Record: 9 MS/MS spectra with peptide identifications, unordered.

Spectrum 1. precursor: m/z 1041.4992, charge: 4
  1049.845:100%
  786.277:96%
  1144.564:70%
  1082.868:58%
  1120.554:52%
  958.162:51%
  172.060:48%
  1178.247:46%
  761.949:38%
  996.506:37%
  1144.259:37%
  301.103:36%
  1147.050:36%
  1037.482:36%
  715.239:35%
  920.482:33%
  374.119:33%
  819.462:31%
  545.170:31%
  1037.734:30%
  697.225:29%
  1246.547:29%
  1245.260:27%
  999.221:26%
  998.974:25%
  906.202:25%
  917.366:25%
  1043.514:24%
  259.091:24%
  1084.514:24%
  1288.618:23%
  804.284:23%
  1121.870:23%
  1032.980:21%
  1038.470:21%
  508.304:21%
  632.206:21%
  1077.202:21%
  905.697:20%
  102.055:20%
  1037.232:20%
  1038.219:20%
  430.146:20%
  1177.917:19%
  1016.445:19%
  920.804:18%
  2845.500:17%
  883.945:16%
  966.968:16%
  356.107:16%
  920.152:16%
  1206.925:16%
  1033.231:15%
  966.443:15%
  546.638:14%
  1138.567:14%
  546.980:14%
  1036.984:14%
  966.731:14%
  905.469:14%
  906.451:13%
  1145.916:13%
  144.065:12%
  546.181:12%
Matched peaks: 761.95 [y14^2+], 508.30 [y14^3+], 819.46 [y15^2+], 546.64 [y15^3+], 920.15 [y27^3+], 958.16 [y28^3+], 996.51 [y29^3+], 1049.85 [y30^3+], 1082.87 [y31^3+], 1120.55 [y32^3+], 1144.26 [y33^3+], 1177.92 [y34^3+], 1206.93 [y35^3+], 1245.26 [y36^3+], 172.06 [b1], 301.10 [b2], 430.15 [b3], 545.17 [b4], 632.21 [b5], 804.28 [b7], 917.37 [b8], 1016.45 [b9], 715.24 [b6-18], 786.28 [b7-18], 144.07 [a1], 1036.98 [prec-18^4+], 1037.23 [prec-17^4+], 259.09 [internal EE], 356.11 [internal EED-18], 374.12 [internal EED], 102.06 [imm. E], 920.48 [y27^3+ isotope], 1037.48 [prec-17^4+ isotope], 1037.73 [prec-17^4+ 2nd isotope], 1178.25 [y34^3+ isotope]
Candidates:
  (ac)-EEEDSTALVC(cam)DNGSGLC(cam)KAGFAGDDAPRAVFPSIVGRPR (prob. 0.90)
Intensity explained: 65%
Protein's organism: Homo sapiens

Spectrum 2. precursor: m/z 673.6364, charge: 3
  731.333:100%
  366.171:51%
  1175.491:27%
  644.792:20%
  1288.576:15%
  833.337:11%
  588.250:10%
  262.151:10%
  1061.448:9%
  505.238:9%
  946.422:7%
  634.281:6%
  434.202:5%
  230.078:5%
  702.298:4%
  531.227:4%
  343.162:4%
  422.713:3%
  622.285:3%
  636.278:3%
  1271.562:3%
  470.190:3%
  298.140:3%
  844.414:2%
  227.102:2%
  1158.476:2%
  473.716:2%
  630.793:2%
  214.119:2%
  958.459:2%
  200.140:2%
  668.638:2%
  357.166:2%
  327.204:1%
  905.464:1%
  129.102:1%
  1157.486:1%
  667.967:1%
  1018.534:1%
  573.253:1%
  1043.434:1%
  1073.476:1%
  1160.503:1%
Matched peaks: 262.15 [y2], 434.20 [y4], 505.24 [y5], 634.28 [y6], 731.33 [y7], 366.17 [y7^2+], 844.41 [y8], 422.71 [y8^2+], 958.46 [y9], 200.14 [b2], 573.25 [b5], 702.30 [b6], 833.34 [b7], 946.42 [b8], 473.72 [b8^2+], 1061.45 [b9], 531.23 [b9^2+], 1175.49 [b10], 588.25 [b10^2+], 1288.58 [b11], 644.79 [b11^2+], 357.17 [y7-18^2+], 298.14 [b3-17], 1043.43 [b9-18], 1157.49 [b10-18], 636.28 [b11-17^2+], 667.97 [prec-17^3+], 227.10 [internal PE], 230.08 [internal DN], 343.16 [internal LDN], 470.19 [internal PEAGD]
Candidates:
  KADEEEMLDNLPEAGDSR (prob. 0.99)
Intensity explained: 94%
Protein's organism: Homo sapiens

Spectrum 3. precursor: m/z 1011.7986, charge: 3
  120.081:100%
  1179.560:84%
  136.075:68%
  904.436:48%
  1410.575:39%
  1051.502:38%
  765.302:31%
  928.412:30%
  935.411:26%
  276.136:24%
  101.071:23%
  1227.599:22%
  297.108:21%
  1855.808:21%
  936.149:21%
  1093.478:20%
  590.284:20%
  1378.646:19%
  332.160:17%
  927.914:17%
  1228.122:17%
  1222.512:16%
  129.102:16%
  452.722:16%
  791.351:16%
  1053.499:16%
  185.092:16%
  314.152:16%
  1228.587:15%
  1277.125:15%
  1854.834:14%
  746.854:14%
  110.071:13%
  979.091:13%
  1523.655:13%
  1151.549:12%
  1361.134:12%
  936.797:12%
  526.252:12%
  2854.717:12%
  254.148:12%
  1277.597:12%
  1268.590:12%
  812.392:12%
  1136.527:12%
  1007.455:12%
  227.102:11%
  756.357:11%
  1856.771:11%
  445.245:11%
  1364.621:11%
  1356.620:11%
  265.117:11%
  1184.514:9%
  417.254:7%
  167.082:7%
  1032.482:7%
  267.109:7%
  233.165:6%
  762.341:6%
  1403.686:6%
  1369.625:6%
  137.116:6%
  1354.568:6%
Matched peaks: 297.11 [y2], 765.30 [y6], 935.41 [y8], 1093.48 [y10], 1222.51 [y11], 1410.58 [y13], 1523.66 [y14], 762.34 [y14^2+], 1854.83 [y17], 927.91 [y17^2+], 791.35 [b6], 904.44 [b7], 452.72 [b7^2+], 1051.50 [b8], 526.25 [b8^2+], 1179.56 [b9], 590.28 [b9^2+], 812.39 [b13^2+], 746.85 [b12-18^2+], 167.08 [internal PS-18], 185.09 [internal PS], 227.10 [internal PE], 265.12 [internal TY], 267.11 [internal HE], 276.14 [internal FQ], 314.15 [internal PSF-18], 332.16 [internal PSF], 445.25 [internal PSFI], 101.07 [imm. Q], 110.07 [imm. H], 120.08 [imm. F], 136.08 [imm. Y], 928.41 [y17^2+ isotope]
Candidates:
  FRC(cam)PETLFQPSFIGMESAGIHETTYN(deam) (prob. 0.90)
Intensity explained: 68%

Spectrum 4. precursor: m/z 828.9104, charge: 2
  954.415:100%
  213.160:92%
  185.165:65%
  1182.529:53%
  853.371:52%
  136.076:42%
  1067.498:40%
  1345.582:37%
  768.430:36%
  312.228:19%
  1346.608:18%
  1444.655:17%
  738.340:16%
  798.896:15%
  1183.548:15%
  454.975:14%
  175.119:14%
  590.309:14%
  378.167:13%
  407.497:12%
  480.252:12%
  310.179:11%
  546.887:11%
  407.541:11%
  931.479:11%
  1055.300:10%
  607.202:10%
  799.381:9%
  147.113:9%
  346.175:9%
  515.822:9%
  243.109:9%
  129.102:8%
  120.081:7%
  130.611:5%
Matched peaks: 175.12 [y1], 480.25 [y4], 738.34 [y6], 853.37 [y7], 954.42 [y8], 1067.50 [y9], 1182.53 [y10], 1345.58 [y11], 1444.66 [y12], 213.16 [b2], 312.23 [b3], 590.31 [b5], 185.17 [a2], 378.17 [internal VYD], 120.08 [imm. F], 136.08 [imm. Y]
Candidates:
  IVVYDITN(deam)EESFAR (prob. 0.99)
Intensity explained: 72%
Protein's organism: Homo sapiens

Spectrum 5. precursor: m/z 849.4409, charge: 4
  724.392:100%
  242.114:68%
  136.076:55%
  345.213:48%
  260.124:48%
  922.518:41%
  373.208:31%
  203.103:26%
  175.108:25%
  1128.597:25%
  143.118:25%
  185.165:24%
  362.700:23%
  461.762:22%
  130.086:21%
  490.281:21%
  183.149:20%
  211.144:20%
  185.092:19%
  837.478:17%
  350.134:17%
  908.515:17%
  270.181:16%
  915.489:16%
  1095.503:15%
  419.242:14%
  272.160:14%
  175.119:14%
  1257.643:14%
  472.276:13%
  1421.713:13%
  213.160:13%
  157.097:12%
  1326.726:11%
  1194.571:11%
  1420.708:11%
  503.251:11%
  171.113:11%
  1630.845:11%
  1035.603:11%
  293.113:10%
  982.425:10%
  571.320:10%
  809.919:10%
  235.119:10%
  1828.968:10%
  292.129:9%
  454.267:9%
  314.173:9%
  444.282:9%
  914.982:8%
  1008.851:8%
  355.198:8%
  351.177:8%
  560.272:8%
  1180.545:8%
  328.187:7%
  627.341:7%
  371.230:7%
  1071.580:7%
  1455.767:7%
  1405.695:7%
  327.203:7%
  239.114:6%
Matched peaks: 175.12 [y1], 419.24 [y3], 490.28 [y4], 627.34 [y5], 314.17 [y5^2+], 724.39 [y6], 362.70 [y6^2+], 837.48 [y7], 908.52 [y8], 1071.58 [y9], 1128.60 [y10], 1257.64 [y11], 1420.71 [y12], 1630.85 [y14], 571.32 [b5], 242.11 [internal TTG-18], 260.12 [internal TTG], 270.18 [internal GIV], 272.16 [internal TGI], 292.13 [internal GYA], 328.19 [internal VLD], 350.13 [internal YEG], 351.18 [internal HNV], 371.23 [internal TGIV], 373.21 [internal TTGI], 503.25 [internal PIYE], 560.27 [internal PIYEG], 136.08 [imm. Y], 1421.71 [y12 isotope]
Candidates:
  (ac)-RTTGIVLDSGDGVTHNVPIYEGYALPHAIMR (prob. 0.90)
Intensity explained: 54%

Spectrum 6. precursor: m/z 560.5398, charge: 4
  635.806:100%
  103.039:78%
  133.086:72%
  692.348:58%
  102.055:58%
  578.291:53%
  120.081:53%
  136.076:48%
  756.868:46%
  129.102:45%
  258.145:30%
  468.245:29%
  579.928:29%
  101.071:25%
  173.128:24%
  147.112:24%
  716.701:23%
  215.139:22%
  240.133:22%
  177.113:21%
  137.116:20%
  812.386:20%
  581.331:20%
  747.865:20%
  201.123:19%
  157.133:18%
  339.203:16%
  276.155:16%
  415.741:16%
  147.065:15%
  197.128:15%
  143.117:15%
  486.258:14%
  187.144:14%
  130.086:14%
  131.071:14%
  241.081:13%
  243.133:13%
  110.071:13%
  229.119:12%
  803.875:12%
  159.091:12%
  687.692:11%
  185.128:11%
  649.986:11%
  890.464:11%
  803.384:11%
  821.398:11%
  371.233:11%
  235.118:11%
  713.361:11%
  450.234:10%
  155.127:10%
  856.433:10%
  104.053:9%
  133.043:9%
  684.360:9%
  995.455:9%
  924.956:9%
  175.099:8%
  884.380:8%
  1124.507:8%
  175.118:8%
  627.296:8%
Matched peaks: 147.11 [y1], 276.16 [y2], 578.29 [y9^2+], 635.81 [y10^2+], 692.35 [y11^2+], 756.87 [y12^2+], 258.15 [b2], 486.26 [b4], 856.43 [b7], 129.10 [y1-18], 130.09 [y1-17], 371.23 [y3-18], 627.30 [y10-17^2+], 747.87 [y12-18^2+], 812.39 [y13-17^2+], 240.13 [b2-18], 339.20 [b3-18], 468.25 [b4-18], 235.12 [b4-17^2+], 581.33 [b5-18], 102.06 [a1], 201.12 [internal VE-28], 215.14 [internal EL-28], 229.12 [internal VE], 243.13 [internal EL], 101.07 [imm. Q], 120.08 [imm. F], 136.08 [imm. Y]
Candidates:
  EKVELQELN(deam)DRFANYIEK (prob. 0.85)
Intensity explained: 58%
Protein's organism: Homo sapiens

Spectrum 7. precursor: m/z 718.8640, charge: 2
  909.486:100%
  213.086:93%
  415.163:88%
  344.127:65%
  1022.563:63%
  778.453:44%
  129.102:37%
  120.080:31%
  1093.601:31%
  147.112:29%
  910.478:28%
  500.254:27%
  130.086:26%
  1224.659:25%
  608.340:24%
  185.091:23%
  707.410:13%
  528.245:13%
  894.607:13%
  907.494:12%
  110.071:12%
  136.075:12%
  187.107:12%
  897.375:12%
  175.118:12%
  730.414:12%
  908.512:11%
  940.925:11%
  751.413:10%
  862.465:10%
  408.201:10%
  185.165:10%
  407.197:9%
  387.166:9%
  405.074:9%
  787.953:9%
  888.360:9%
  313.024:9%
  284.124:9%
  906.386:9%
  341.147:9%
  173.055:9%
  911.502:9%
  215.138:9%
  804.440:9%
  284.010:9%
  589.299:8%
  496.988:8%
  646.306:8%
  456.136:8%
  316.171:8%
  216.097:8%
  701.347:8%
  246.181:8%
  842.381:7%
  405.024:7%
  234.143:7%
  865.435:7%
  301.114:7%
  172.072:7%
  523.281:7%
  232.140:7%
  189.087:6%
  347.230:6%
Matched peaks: 147.11 [y1], 246.18 [y2], 608.34 [y5], 707.41 [y6], 778.45 [y7], 909.49 [y8], 1022.56 [y9], 1093.60 [y10], 1224.66 [y11], 213.09 [b2], 344.13 [b3], 415.16 [b4], 528.25 [b5], 129.10 [y1-18], 130.09 [y1-17], 185.09 [a2], 387.17 [a4], 500.25 [a5], 216.10 [internal NT], 120.08 [imm. F]
Candidates:
  PDMAIMAVNTFVK (prob. 0.99)
Intensity explained: 64%
Protein's organism: Homo sapiens

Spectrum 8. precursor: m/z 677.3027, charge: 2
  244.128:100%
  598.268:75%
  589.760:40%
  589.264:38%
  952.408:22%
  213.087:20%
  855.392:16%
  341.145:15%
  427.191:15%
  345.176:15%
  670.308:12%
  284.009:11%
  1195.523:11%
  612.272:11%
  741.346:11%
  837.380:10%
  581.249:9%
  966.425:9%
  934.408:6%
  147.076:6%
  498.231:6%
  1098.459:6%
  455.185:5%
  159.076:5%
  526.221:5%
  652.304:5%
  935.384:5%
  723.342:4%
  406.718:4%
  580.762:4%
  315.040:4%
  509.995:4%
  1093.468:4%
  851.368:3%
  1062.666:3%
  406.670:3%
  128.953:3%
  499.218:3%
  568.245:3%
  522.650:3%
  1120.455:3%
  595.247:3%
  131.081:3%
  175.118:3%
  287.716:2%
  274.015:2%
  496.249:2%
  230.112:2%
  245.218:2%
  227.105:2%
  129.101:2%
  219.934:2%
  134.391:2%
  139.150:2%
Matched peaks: 147.08 [y1], 244.13 [y2], 345.18 [y3], 670.31 [y6], 741.35 [y7], 855.39 [y8], 1195.52 [y11], 598.27 [y11^2+], 159.08 [b2], 499.22 [b5], 227.11 [y2-17], 652.30 [y6-18], 723.34 [y7-18], 837.38 [y8-18], 966.43 [y9-17], 589.26 [y11-18^2+], 589.76 [y11-17^2+], 595.25 [b6-18], 131.08 [a2], 213.09 [internal PD], 341.15 [internal PDQ], 427.19 [internal STHT], 455.19 [internal PDQN], 526.22 [internal PDQNA]
Candidates:
  ASPDQNASTHTPQ (prob. 0.99)
Intensity explained: 76%
Protein's organism: Homo sapiens

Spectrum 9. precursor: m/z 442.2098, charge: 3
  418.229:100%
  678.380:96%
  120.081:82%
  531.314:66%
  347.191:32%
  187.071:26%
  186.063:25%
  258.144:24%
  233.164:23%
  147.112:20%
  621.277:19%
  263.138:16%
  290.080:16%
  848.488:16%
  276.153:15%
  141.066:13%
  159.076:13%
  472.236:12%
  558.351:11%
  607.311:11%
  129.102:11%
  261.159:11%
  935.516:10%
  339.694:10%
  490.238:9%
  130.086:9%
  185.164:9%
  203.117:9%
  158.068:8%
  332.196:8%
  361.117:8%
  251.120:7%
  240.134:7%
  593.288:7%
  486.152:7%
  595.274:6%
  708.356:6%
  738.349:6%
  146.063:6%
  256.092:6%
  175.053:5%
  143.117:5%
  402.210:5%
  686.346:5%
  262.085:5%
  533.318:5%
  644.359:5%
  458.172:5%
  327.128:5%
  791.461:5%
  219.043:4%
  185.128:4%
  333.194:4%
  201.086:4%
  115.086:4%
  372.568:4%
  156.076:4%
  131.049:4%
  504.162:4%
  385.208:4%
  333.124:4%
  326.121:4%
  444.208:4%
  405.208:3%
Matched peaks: 147.11 [y1], 276.15 [y2], 347.19 [y3], 418.23 [y4], 531.31 [y5], 678.38 [y6], 339.69 [y6^2+], 791.46 [y7], 848.49 [y8], 935.52 [y9], 129.10 [y1-18], 130.09 [y1-17], 258.14 [y2-18], 141.07 [internal AS-18], 159.08 [internal AS], 185.13 [internal LA], 201.09 [internal AE], 233.16 [internal IF-28], 261.16 [internal IF], 332.20 [internal FLA], 385.21 [internal LAAE], 120.08 [imm. F]
Candidates:
  (carb)-DC(cam)ASGIFLAAEK (prob. 0.99)
Intensity explained: 64%
Protein's organism: Homo sapiens

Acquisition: The sample analysed here came from Homo sapiens. Fragmentation by HCD.